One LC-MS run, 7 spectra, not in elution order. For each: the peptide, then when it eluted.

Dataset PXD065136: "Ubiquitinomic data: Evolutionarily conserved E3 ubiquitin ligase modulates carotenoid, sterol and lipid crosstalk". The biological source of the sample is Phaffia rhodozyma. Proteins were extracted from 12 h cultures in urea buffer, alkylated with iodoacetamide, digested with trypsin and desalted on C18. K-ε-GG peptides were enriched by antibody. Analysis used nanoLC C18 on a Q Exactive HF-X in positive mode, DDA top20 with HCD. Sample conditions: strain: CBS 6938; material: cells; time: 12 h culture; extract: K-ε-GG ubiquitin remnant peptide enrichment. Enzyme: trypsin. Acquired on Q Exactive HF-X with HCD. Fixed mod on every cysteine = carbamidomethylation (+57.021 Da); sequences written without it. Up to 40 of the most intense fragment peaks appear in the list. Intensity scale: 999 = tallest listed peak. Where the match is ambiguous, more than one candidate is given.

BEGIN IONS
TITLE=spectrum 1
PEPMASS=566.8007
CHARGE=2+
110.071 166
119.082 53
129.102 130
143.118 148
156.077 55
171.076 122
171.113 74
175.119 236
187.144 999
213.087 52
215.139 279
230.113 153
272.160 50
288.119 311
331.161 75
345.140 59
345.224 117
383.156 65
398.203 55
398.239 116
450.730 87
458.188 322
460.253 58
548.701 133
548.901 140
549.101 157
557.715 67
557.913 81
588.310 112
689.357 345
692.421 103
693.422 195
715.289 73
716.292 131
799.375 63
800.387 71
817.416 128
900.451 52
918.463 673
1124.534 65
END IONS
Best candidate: TITQTQDAVR [very high, 99%]
Annotated peaks: {"internal-AV-CO": 143.118, "internal-AV": 171.113, "y1": 175.119, "a2": 187.144, "b2": 215.139, "internal-TQ": 230.113, "internal-TQT": 331.161, "internal-TQD": 345.140, "y3": 345.224, "y8-H2O^2": 450.730, "y4": 460.253, "y5": 588.310, "y6": 689.357, "y7-NH3": 800.387, "y7": 817.416, "y8-H2O": 900.451, "y8": 918.463}
Retention time: 20.1 min

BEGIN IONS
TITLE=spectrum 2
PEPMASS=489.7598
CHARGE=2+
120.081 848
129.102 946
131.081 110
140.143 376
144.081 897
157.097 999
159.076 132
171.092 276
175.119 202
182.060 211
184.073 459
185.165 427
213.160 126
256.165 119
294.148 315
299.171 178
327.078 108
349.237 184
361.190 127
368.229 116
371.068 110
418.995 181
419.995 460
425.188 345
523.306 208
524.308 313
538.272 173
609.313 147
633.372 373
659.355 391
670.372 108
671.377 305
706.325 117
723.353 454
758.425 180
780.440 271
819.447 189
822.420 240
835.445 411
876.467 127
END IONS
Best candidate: [Carbamyl]-LVNALMM[Oxidation]K [high, 85%] or something else [very low, 15%]
Annotated peaks: {"a1": 129.102, "b1": 157.097, "b2": 256.165, "y2": 294.148, "internal-NAL": 299.171, "y3-CH4SO": 361.190, "y3": 425.188, "y4": 538.272, "y5": 609.313, "y6-CH4SO": 659.355, "y6-NH3": 706.325, "y6": 723.353, "y7-CH4SO": 758.425, "y7": 822.420}
Retention time: 88.3 min

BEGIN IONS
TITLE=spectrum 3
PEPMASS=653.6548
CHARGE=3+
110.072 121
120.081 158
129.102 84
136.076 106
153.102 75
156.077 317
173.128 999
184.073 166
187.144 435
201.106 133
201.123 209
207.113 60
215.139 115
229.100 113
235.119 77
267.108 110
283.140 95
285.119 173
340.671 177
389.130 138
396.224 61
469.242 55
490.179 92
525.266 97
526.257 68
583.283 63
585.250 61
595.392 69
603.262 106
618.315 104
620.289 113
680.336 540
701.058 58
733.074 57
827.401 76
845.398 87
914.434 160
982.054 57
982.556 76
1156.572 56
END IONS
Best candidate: SIPMCTLK[GG]SFPNAIEH [very high, 99%]
Annotated peaks: {"imm H": 110.072, "imm F": 120.081, "y1": 156.077, "a2": 173.128, "internal-TL-CO": 187.144, "internal-PM-CO": 201.106, "b2": 201.123, "internal-TL": 215.139, "internal-PM": 229.100, "y2-H2O": 267.108, "y5-H2O^2": 283.140, "y2": 285.119, "y6^2": 340.671, "internal-PMC": 389.130, "internal-PNAI": 396.224, "y4": 469.242, "internal-PMCT": 490.179, "internal-PNAIE": 525.266, "y5": 583.283, "internal-PMCTL": 603.262, "y6": 680.336, "y7": 827.401, "internal-PMCTLK[GG]": 845.398, "y8": 914.434, "y9": 1156.572}
Retention time: 82.2 min

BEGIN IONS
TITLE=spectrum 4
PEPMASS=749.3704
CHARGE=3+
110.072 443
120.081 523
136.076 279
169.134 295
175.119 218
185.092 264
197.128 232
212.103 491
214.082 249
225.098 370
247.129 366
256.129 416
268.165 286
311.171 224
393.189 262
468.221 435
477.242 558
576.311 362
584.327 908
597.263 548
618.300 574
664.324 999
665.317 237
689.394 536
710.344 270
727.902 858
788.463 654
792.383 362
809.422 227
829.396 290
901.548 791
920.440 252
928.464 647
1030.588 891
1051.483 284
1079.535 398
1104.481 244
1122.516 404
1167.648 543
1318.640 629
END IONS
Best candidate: SHPAPQPNVPVAMQQPMFNR [very high, 99%]
Annotated peaks: {"imm H": 110.072, "imm F": 120.081, "y1": 175.119, "b2": 225.098, "internal-PVA": 268.165, "internal-PNV": 311.171, "b4": 393.189, "b6": 618.300, "y5": 664.324, "y6": 792.383, "b8": 829.396, "y7": 920.440, "b9": 928.464, "y8": 1051.483, "y9": 1122.516, "y11": 1318.640}
Retention time: 69.4 min

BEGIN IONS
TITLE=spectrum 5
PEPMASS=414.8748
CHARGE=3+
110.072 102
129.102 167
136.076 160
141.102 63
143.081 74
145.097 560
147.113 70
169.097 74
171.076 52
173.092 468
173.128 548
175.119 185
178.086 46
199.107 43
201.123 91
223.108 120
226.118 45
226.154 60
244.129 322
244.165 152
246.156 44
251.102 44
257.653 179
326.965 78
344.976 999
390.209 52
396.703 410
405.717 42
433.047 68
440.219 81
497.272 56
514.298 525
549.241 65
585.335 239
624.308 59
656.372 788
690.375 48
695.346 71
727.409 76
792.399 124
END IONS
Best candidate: TVYSPAEHNPK [very high, 99%]
Annotated peaks: {"imm H": 110.072, "y1-H2O": 129.102, "imm Y": 136.076, "y1": 147.113, "a2": 173.128, "b2": 201.123, "y2-H2O": 226.154, "y2": 244.165, "y7^2": 396.703, "y8^2": 440.219, "internal-PAEHN": 549.241, "y5": 624.308, "y6": 695.346, "y7": 792.399}
Retention time: 15.7 min

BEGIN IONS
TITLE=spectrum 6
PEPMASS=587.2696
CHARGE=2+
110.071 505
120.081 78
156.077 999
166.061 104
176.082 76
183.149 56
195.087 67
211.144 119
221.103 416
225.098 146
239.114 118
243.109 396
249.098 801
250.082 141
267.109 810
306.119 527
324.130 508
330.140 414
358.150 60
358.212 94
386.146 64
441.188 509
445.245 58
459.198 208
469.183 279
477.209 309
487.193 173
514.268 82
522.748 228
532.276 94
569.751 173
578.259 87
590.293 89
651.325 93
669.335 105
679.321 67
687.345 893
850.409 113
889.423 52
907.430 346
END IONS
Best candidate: EHGYPLFSSH [very high, 99%]
Annotated peaks: {"imm H": 110.071, "imm F": 120.081, "y1": 156.077, "internal-PL-CO": 183.149, "internal-HG": 195.087, "internal-PL": 211.144, "y2-H2O": 225.098, "a2": 239.114, "y2": 243.109, "b2-H2O": 249.098, "b2": 267.109, "b3-H2O": 306.119, "b3": 324.130, "y3": 330.140, "internal-HGY": 358.150, "internal-PLF": 358.212, "internal-PLFS": 445.245, "y4-H2O": 459.198, "b4-H2O": 469.183, "y4": 477.209, "b4": 487.193, "y9^2": 522.748, "internal-PLFSS": 532.276, "p-H2O^2": 578.259, "y5": 590.293, "y6-H2O": 669.335, "b6-H2O": 679.321, "y6": 687.345, "y7": 850.409, "y8-H2O": 889.423, "y8": 907.430}
Retention time: 48.0 min

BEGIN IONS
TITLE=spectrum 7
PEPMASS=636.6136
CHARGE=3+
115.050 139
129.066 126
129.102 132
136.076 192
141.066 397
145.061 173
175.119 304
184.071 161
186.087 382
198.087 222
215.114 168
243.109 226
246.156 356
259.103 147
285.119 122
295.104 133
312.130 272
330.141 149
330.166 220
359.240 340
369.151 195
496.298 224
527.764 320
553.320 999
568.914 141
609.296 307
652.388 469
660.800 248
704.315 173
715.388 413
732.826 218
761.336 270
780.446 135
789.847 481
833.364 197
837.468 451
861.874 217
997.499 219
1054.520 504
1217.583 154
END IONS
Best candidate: GAGSGGGSCYGCGQVGHLAR [high, 95%]
Annotated peaks: {"internal-GG": 115.050, "b2": 129.066, "imm Y": 136.076, "internal-GS": 145.061, "y1": 175.119, "b3": 186.087, "y2": 246.156, "internal-GSGG": 259.103, "b5-H2O": 312.130, "b5": 330.141, "y3": 359.240, "b6-H2O": 369.151, "y4": 496.298, "y10^2": 527.764, "y5": 553.320, "y11^2": 609.296, "y6": 652.388, "y13^2": 732.826, "y14^2": 761.336, "y7": 780.446, "y15^2": 789.847, "y8": 837.468, "y17^2": 861.874, "y9": 997.499, "y10": 1054.520, "y11": 1217.583}
Retention time: 47.2 min